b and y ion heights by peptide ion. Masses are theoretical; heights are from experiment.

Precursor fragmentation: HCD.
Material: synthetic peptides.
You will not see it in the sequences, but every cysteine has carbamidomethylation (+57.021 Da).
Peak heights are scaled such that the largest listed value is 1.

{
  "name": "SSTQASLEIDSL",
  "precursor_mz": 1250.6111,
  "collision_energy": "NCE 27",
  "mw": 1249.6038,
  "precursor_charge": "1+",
  "peak_list": [[404.1776, 0.210, "b_4"], [475.2147, 0.490, "b_5"], [562.2467, 0.300, "b_6"], [675.3308, 0.420, "b_7"], [776.4036, 0.130, "y_7"], [804.3734, 1.000, "b_8"], [917.4575, 0.570, "b_9"], [1032.4844, 0.330, "b_10"], [1119.5165, 0.210, "b_11"]]
}

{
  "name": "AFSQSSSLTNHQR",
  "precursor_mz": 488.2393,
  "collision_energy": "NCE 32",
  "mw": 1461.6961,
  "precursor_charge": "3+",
  "peak_list": [[175.1190, 0.130, "y_1"], [219.1128, 0.460, "b_2"], [220.6219, 0.030, "y_3++"], [277.6433, 0.030, "y_4++"], [303.1775, 0.240, "y_2"], [306.1448, 0.080, "b_3"], [328.1672, 0.100, "y_5++"], [384.7092, 0.100, "y_6++"], [428.2252, 0.170, "y_7++"], [440.2365, 0.260, "y_3"], [471.7412, 0.270, "y_8++"], [515.2573, 0.740, "y_9++"], [554.2794, 0.360, "y_4"], [579.2865, 0.180, "y_10++"], [622.8026, 1.000, "y_11++"], [655.3270, 0.710, "y_5"], [696.3367, 0.050, "y_12++"], [768.4111, 0.250, "y_6"], [855.4431, 0.370, "y_7"], [942.4752, 0.370, "y_8"], [1029.5072, 0.790, "y_9"]]
}

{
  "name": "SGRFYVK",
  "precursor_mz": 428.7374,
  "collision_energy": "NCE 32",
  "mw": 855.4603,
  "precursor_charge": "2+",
  "peak_list": [[145.0608, 0.020, "b_2"], [147.1128, 0.600, "y_1"], [246.1812, 0.120, "y_2"], [301.1619, 0.120, "b_3"], [306.1505, 0.040, "b_5++"], [385.2214, 0.010, "y_6++"], [409.2445, 0.020, "y_3"], [448.2303, 0.150, "b_4"], [556.3130, 0.020, "y_4"], [611.2936, 1.000, "b_5"], [710.3621, 0.460, "b_6"]]
}

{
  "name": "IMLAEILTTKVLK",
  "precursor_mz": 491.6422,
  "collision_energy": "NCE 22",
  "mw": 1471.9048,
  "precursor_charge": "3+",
  "peak_list": [[147.1128, 0.010, "y_1"], [245.1318, 0.190, "b_2"], [358.2159, 0.030, "b_3"], [458.3155, 0.010, "y_8++"], [522.8368, 0.040, "y_9++"], [558.3553, 0.140, "y_10++"], [614.8974, 1.000, "y_11++"], [671.3796, 0.020, "b_6"], [680.4176, 0.350, "y_12++"], [689.4556, 0.040, "y_6"], [802.5397, 0.030, "y_7"], [915.6237, 0.010, "y_8"]]
}

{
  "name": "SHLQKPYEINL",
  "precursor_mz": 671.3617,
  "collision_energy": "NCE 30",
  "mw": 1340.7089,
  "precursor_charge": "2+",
  "peak_list": [[132.1019, 0.050, "y_1"], [225.0982, 1.000, "b_2"], [246.1448, 0.350, "y_2"], [338.1823, 0.420, "b_3"], [359.2289, 0.040, "y_3"], [427.7296, 0.020, "b_7++"], [466.2408, 0.270, "b_4"], [492.2509, 0.220, "b_8++"], [548.7929, 0.350, "b_9++"], [594.3358, 0.140, "b_5"], [605.8144, 0.210, "b_10++"], [627.8457, 0.070, "y_10++"], [748.3876, 0.160, "y_6"], [854.4519, 0.050, "b_7"], [876.4825, 0.100, "y_7"], [983.4945, 0.230, "b_8"], [1004.5411, 0.090, "y_8"], [1096.5786, 0.240, "b_9"], [1117.6252, 0.210, "y_9"]]
}

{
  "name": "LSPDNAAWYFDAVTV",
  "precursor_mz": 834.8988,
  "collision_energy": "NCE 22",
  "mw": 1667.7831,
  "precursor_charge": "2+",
  "peak_list": [[201.1234, 0.110, "b_2"], [219.1339, 1.000, "y_2"], [527.2460, 0.060, "b_5"], [598.2831, 0.080, "b_6"], [651.3348, 0.120, "y_6"], [669.3203, 0.170, "b_7"], [814.3981, 0.280, "y_7"], [855.3995, 0.430, "b_8"], [1000.4775, 0.110, "y_8"], [1018.4629, 0.150, "b_9"], [1280.5582, 0.070, "b_11"], [1351.5953, 0.240, "b_12"], [1450.6637, 0.280, "b_13"]]
}

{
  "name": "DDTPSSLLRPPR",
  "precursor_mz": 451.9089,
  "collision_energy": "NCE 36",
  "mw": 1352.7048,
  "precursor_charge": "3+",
  "peak_list": [[175.1190, 0.120, "y_1"], [231.0612, 0.230, "b_2"], [272.1717, 0.010, "y_2"], [319.7085, 0.030, "y_5++"], [332.1089, 0.020, "b_3"], [369.2245, 0.210, "y_3"], [376.2505, 0.040, "y_6++"], [419.7665, 0.110, "y_7++"], [463.2825, 0.480, "y_8++"], [511.8089, 1.000, "y_9++"], [525.3256, 0.020, "y_4"], [562.3328, 0.120, "y_10++"], [638.4097, 0.020, "y_5"], [838.5258, 0.020, "y_7"], [925.5578, 0.030, "y_8"]]
}

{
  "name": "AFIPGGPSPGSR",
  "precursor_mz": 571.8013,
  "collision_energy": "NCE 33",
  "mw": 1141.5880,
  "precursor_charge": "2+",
  "peak_list": [[175.1190, 0.010, "y_1"], [219.1128, 0.400, "b_2"], [300.6586, 0.020, "y_6++"], [329.1694, 0.020, "y_7++"], [332.1969, 0.040, "b_3"], [406.2065, 1.000, "y_9++"], [416.2252, 0.070, "y_4"], [462.7485, 0.070, "y_10++"], [503.2572, 0.020, "y_5"], [600.3100, 0.080, "y_6"], [657.3315, 0.120, "y_7"], [714.3529, 0.260, "y_8"], [811.4057, 0.930, "y_9"], [924.4897, 0.020, "y_10"]]
}

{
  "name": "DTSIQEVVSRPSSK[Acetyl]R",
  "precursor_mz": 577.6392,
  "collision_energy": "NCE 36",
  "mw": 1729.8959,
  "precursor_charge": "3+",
  "peak_list": [[175.1190, 0.090, "y_1"], [217.0819, 0.080, "b_2"], [304.1139, 0.020, "b_3"], [308.6743, 0.010, "y_5++"], [386.7249, 0.020, "y_6++"], [417.1980, 0.010, "b_4"], [430.2408, 0.090, "y_7++"], [479.7751, 0.180, "y_8++"], [529.3093, 0.290, "y_9++"], [593.8306, 0.470, "y_10++"], [616.3413, 0.160, "y_5"], [657.8599, 1.000, "y_11++"], [714.4019, 0.330, "y_12++"], [757.9179, 0.770, "y_13++"]]
}

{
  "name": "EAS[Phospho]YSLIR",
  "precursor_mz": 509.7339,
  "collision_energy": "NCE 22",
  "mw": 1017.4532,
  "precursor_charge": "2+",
  "peak_list": [[175.1190, 0.370, "y_1"], [201.0870, 0.080, "b_2"], [288.2030, 0.390, "y_2"], [368.0854, 0.030, "b_3"], [401.2871, 0.390, "y_3"], [409.6940, 0.010, "y_6++"], [445.2126, 0.020, "y_7++"], [488.3191, 1.000, "y_4"], [651.3824, 0.140, "y_5"], [818.3808, 0.190, "y_6"], [889.4179, 0.010, "y_7"]]
}

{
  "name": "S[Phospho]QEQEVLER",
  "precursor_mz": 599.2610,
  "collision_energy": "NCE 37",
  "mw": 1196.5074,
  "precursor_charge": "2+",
  "peak_list": [[175.1190, 0.490, "y_1"], [304.1616, 0.200, "y_2"], [417.2456, 0.490, "y_3"], [516.3140, 0.530, "y_4"], [645.3566, 0.550, "y_5"], [773.4152, 1.000, "y_6"], [902.4578, 0.500, "y_7"]]
}

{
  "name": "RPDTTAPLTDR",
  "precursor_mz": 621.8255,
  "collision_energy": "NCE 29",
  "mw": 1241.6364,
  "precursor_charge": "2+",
  "peak_list": [[175.1190, 0.930, "y_1"], [254.1611, 0.410, "b_2"], [369.1881, 0.970, "b_3"], [370.1903, 0.050, "b_7++"], [391.1936, 0.040, "y_3"], [470.2358, 0.030, "b_4"], [601.3304, 0.070, "y_5"], [642.3206, 0.280, "b_6"], [773.4152, 0.060, "y_7"], [852.4574, 0.170, "b_8"], [874.4629, 1.000, "y_8"], [989.4898, 0.320, "y_9"], [1068.5320, 0.780, "b_10"], [1086.5426, 0.420, "y_10"]]
}

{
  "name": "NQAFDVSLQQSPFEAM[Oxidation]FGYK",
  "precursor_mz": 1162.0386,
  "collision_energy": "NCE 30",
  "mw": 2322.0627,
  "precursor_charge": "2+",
  "peak_list": [[147.1128, 0.080, "y_1"], [243.1088, 1.000, "b_2"], [310.1761, 0.060, "y_2"], [314.1459, 0.800, "b_3"], [367.1976, 0.170, "y_3"], [461.2143, 0.130, "b_4"], [514.2660, 0.220, "y_4"], [576.2413, 0.260, "b_5"], [661.3014, 0.190, "y_5"], [675.3097, 0.180, "b_6"], [732.3385, 0.250, "y_6"], [762.3417, 0.060, "b_7"], [861.3811, 0.090, "y_7"], [875.4258, 0.050, "b_8"], [1003.4843, 0.020, "b_9"], [1040.9879, 0.060, "y_18++"], [1105.5023, 0.480, "y_9"], [1131.5430, 0.020, "b_10"], [1192.5343, 0.350, "y_10"], [1320.5929, 0.130, "y_11"], [1448.6515, 0.120, "y_12"], [1561.7356, 0.060, "y_13"], [1648.7676, 0.140, "y_14"]]
}

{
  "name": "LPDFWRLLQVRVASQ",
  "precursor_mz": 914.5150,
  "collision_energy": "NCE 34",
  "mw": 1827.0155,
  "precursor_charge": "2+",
  "peak_list": [[147.0764, 0.120, "y_1"], [211.1441, 0.030, "b_2"], [234.1084, 0.080, "y_2"], [326.1711, 0.040, "b_3"], [560.3151, 0.040, "y_5"], [585.3269, 0.050, "b_9++"], [659.3835, 0.060, "y_6"], [678.3989, 0.050, "y_11++"], [712.9117, 0.090, "b_11++"], [751.9332, 1.000, "y_12++"], [787.4421, 0.100, "y_7"], [809.4467, 0.210, "y_13++"], [815.4199, 0.040, "b_6"], [841.4805, 0.080, "b_14++"], [857.9730, 0.060, "y_14++"], [900.5261, 0.120, "y_8"], [928.5040, 0.040, "b_7"], [1013.6102, 0.170, "y_9"], [1041.5880, 0.040, "b_8"]]
}